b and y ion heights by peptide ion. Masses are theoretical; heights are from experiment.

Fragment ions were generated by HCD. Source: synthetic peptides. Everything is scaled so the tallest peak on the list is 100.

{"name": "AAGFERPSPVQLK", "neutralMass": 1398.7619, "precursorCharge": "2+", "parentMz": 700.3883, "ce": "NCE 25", "peakList": [[143.081, 4, "b2"], [147.113, 44, "y1"], [260.197, 57, "y2"], [388.255, 26, "y3"], [457.230, 5, "b9^2"], [462.785, 4, "y8^2"], [476.214, 4, "b5"], [506.764, 17, "b10^2"], [570.793, 70, "b11^2"], [584.377, 19, "y5"], [600.840, 3, "y10^2"], [627.336, 26, "b12^2"], [629.351, 30, "y11^2"], [632.315, 25, "b6"], [664.870, 21, "y12^2"], [816.400, 29, "b8"], [924.562, 16, "y8"], [1012.521, 68, "b10"], [1140.580, 100, "b11"], [1253.664, 61, "b12"], [1257.695, 6, "y11"]]}

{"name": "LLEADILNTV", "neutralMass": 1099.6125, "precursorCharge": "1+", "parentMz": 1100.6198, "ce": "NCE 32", "peakList": [[219.134, 3, "y2"], [227.175, 32, "b2"], [356.218, 22, "b3"], [427.255, 9, "b4"], [542.282, 100, "b5"], [655.366, 51, "b6"], [768.450, 7, "b7"], [882.493, 2, "b8"]]}

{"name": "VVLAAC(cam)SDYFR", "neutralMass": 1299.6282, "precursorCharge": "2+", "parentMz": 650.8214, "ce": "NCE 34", "peakList": [[175.119, 13, "y1"], [199.144, 84, "b2"], [312.228, 22, "b3"], [322.187, 5, "y2"], [383.265, 5, "b4"], [424.174, 6, "y6^2"], [459.692, 2, "y7^2"], [485.251, 37, "y3"], [551.753, 1, "y9^2"], [600.278, 8, "y4"], [687.310, 29, "y5"], [847.340, 52, "y6"], [918.377, 90, "y7"], [989.415, 100, "y8"], [1102.499, 83, "y9"], [1201.567, 4, "y10"]]}

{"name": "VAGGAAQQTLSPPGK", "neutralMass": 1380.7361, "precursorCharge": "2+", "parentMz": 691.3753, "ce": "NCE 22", "peakList": [[147.113, 2, "y1"], [171.113, 3, "b2"], [228.134, 2, "b3"], [285.156, 3, "b4"], [301.187, 7, "y3"], [356.193, 9, "b5"], [398.240, 100, "y4"], [427.230, 7, "b6"], [485.272, 25, "y5"], [555.289, 6, "b7"], [577.812, 2, "y12^2"], [598.356, 5, "y6"], [606.323, 24, "y13^2"], [641.841, 10, "y14^2"], [683.347, 10, "b8"], [699.404, 11, "y7"], [784.395, 3, "b9"], [827.462, 11, "y8"], [897.479, 12, "b10"], [955.521, 15, "y9"], [984.511, 44, "b11"], [1026.558, 16, "y10"], [1081.564, 2, "b12"], [1097.595, 3, "y11"], [1211.638, 6, "y13"]]}

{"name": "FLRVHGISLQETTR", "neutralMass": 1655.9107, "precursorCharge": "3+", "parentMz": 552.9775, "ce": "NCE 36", "peakList": [[175.119, 68, "y1"], [276.167, 10, "y2"], [327.198, 33, "b5^2"], [355.708, 100, "b6^2"], [377.214, 27, "y3"], [412.250, 15, "b7^2"], [417.261, 18, "b3"], [455.767, 28, "b8^2"], [506.257, 47, "y4"], [516.329, 5, "b4"], [571.302, 4, "y10^2"], [634.315, 84, "y5"], [653.388, 27, "b5"], [710.410, 69, "b6"], [747.400, 37, "y6"], [823.494, 5, "b7"], [834.432, 100, "y7"], [910.526, 4, "b8"], [947.516, 5, "y8"], [1004.537, 15, "y9"], [1023.610, 4, "b9"]]}